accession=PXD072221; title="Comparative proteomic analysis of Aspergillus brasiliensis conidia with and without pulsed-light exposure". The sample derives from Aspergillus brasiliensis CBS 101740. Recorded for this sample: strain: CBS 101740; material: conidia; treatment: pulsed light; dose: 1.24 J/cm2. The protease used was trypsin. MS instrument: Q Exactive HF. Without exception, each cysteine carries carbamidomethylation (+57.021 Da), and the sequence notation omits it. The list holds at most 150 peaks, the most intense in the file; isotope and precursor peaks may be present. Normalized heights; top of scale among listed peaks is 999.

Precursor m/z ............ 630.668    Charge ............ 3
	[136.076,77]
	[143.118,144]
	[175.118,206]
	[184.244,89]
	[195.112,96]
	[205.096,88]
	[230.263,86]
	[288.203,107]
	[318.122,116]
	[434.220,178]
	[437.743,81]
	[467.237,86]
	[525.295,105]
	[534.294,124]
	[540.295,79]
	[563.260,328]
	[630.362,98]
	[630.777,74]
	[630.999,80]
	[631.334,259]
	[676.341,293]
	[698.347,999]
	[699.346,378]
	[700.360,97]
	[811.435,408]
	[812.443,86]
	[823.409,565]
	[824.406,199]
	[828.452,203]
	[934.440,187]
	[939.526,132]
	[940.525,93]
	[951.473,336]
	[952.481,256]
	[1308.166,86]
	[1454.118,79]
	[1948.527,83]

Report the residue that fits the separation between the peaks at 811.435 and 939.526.
Gap 128.091: lysine (K), residue mass 128.095.

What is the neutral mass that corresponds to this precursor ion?
Neutral mass: 1888.982 Da; formula: (m/z − 1.00728) × 3.

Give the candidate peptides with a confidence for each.
PREISDIKQFIEVCR
Confidence: 99%
Not ruled out: none found

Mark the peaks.
y1 175.12, y2-NH3 318.12, y3 434.22, y7-H2O++ 467.24, b9-H2O++ 525.30, b9++ 534.29, y8++ 540.30, y4 563.26, y5 676.34, b6 698.35, b6 13C 699.35, b7 811.44, b7 13C 812.44, y6 823.41, y6 13C 824.41, y7-NH3 934.44, b8 939.53, b8 13C 940.53, y7 951.47, y7 13C 952.48

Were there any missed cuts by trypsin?
missed=2; after R2 and K8.

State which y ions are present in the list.
y1, y3, y4, y5, y6, y7 and y8.

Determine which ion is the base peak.
That peak, m/z 698.347, is b6: the first 6 residues (PREISD), charge 1+.